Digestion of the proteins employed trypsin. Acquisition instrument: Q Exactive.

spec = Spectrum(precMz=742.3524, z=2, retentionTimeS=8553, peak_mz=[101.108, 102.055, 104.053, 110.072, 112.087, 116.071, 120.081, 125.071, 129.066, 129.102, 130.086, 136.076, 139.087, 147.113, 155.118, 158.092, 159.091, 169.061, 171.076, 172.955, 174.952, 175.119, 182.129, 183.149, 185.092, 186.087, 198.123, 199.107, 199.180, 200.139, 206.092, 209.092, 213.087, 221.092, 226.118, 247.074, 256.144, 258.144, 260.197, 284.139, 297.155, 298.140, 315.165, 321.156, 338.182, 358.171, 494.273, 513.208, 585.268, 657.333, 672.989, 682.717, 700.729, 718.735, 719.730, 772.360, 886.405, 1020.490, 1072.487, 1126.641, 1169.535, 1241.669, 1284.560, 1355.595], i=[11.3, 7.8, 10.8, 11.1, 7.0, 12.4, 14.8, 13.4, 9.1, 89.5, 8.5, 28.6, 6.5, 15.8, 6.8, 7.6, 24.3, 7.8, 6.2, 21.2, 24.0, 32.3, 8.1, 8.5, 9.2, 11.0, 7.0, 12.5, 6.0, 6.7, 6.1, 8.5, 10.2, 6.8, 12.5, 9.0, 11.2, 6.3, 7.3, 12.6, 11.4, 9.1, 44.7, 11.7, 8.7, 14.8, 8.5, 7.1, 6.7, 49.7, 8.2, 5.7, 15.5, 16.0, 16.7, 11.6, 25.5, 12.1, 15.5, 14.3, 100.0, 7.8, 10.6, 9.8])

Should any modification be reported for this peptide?
No, nothing to report.

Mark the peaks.
175.119 y1; 338.182 y2; 494.273 y4; 657.333 y5; 772.360 y6; 886.405 y7; 1072.487 y8; 1169.535 y9; 585.268 y9(2+); 1284.560 y10; 1355.595 y11; 200.139 b2; 315.165 b3; 158.092 y1-NH3; 321.156 y2-NH3; 182.129 b2-H2O; 297.155 b3-H2O; 298.140 b3-NH3; 101.108 a1; 185.092 int(DP-CO); 213.087 int(DP); 221.092 int(YG); 256.144 int(PW-CO); 284.139 int(PW); 513.208 int(DPWN); 112.087 imm R-NH3; 136.076 imm Y; 159.091 imm W

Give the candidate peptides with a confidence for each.
KADPWNDYGVYR (prob. 99%)